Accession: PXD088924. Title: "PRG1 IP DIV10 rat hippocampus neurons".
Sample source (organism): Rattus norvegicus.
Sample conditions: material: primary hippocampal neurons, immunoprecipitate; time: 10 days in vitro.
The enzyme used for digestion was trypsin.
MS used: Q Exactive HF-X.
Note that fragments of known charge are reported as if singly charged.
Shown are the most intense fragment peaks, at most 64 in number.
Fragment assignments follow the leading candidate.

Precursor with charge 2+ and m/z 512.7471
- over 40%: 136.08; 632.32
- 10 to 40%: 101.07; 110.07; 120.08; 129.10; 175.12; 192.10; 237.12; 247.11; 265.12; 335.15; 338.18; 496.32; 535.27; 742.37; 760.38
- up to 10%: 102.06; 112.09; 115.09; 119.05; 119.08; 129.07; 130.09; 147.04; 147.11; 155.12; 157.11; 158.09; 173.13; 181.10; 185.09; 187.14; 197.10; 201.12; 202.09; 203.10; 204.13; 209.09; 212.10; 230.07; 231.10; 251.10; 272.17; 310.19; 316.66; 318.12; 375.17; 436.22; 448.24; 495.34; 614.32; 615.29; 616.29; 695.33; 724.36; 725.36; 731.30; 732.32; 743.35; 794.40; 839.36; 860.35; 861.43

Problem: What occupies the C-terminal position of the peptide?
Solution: It is arginine (R).

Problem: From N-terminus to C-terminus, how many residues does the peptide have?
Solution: The peptide has 8 residues.

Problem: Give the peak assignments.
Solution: {"Q immonium": 101.07, "R-NH3 immonium": 112.09, "Y immonium": 136.08, "y_1-H2O": 157.11, "y_1-NH3": 158.09, "int(SI-CO)": 173.13, "y_1": 175.12, "int(PS)": 185.09, "int(SI)": 201.12, "a_2": 237.12, "b_2-H2O": 247.11, "b_2": 265.12, "y_5++": 316.66, "y_2-NH3": 318.12, "y_2": 335.15, "b_3-H2O": 375.17, "y_3": 448.24, "y_4": 535.27, "y_5-H2O": 614.32, "y_5-NH3": 615.29, "y_5": 632.32, "y_6-H2O": 742.37, "y_6-NH3": 743.35, "y_6": 760.38, "y_7": 861.43}

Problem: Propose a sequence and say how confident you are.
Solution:
1) YTQPSIC(cam)R	firm, 99%

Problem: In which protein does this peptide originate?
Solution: DNA replication licensing factor MCM6 (Mcm6, A0ABK0L4H1), residues 221 to 228.